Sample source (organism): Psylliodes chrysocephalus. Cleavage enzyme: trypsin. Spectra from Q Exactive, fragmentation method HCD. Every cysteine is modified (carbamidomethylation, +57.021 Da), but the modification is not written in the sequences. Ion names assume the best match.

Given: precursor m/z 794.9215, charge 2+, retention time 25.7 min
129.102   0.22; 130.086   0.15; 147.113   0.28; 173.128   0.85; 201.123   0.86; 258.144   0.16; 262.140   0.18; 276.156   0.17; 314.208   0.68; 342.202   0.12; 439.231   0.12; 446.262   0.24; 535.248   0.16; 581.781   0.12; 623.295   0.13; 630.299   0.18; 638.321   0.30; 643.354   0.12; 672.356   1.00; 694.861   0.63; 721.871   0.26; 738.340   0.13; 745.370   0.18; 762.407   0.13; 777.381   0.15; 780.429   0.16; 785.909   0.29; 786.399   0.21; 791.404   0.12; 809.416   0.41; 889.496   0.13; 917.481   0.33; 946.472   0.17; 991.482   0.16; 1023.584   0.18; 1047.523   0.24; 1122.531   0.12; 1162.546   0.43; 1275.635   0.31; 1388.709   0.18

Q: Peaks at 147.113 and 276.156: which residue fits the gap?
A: Delta = 129.043; match: glutamate (E) (residue mass 129.043).

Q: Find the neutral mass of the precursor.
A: 1587.828 Da, calculated as (m/z − 1.00728) × 2.

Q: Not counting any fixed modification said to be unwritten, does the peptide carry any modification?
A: Modifications to report: none.

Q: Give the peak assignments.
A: 147.113 -> y(1); 276.156 -> y(2); 446.262 -> y(4); 672.356 -> y(6); 809.416 -> y(7); 946.472 -> y(8); 1047.523 -> y(9); 1162.546 -> y(10); 581.781 -> y(10)++; 1275.635 -> y(11); 638.321 -> y(11)++; 1388.709 -> y(12); 694.861 -> y(12)++; 201.123 -> b(2); 314.208 -> b(3); 780.429 -> b(7); 917.481 -> b(8); 721.871 -> b(13)++; 129.102 -> y(1)-H2O; 130.086 -> y(1)-NH3; 258.144 -> y(2)-H2O; 791.404 -> y(7)-H2O; 762.407 -> b(7)-H2O; 173.128 -> a(2); 889.496 -> a(8); 785.909 -> p-H2O++; 786.399 -> p-NH3++; 342.202 -> int(LLD)

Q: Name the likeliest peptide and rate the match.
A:
1. SILLDTHHPEGLEK (99%)

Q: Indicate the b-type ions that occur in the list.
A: b2, b3, b7, b8 and b13.

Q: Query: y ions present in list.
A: y1, y2, y4, y6, y7, y8, y9, y10, y11 and y12.